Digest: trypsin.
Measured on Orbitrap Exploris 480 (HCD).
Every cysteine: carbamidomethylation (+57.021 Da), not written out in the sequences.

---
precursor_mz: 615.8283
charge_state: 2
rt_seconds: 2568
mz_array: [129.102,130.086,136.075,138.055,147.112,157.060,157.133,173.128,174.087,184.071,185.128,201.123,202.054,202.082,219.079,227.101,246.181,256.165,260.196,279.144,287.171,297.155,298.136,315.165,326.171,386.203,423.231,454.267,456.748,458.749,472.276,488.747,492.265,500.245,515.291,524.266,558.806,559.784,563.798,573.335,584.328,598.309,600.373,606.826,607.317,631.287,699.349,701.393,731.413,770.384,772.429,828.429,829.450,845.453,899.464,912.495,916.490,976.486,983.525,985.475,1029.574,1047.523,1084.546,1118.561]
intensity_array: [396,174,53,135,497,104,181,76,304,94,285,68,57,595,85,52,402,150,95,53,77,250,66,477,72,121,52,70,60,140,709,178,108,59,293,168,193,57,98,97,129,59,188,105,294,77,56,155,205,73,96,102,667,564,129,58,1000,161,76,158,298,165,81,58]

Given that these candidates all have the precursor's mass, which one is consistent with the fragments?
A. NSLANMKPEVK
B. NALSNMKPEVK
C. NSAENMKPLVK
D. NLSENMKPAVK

The peptide is NSLANMKPEVK (A).

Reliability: 99%
Fragment assignments:
- 916.490: y8
- 472.276: y4
- 202.082: b2
- 845.453: y7
- 147.112: y1
- 315.165: b3
- 246.181: y2
- 129.102: y1-H2O
- 174.087: a2
- 1029.574: y9
- 607.317: precursor-NH3++
- 515.291: y9++
- 297.155: b3-H2O
- 731.413: y6
- 558.806: y10++
- 600.373: y5
- 130.086: y1-NH3
- 985.475: b9
- 458.749: y8++
- 899.464: y8-NH3
- 386.203: b4
- 606.826: precursor-H2O++
- 828.429: y7-NH3
- 184.071: b2-H2O
- 1084.546: b10
- 631.287: b6
- 287.171: a3
- 173.128: SL-CO internal
- 326.171: PEV internal
- 454.267: y4-H2O
- 201.123: SL internal
- 298.136: b3-NH3
- 500.245: b5
- 423.231: y7++
- 227.101: PE internal
Probable co-eluting peptide: LAAM[+15.9949]GAQNAQLK, charge 2, m/z 616.33; its peaks: b2 185.128, b3 256.165, y2 260.196, y5 573.335, y6 701.393, y7 772.429, y8 829.450, y9 976.486, y10 1047.523, y11 1118.561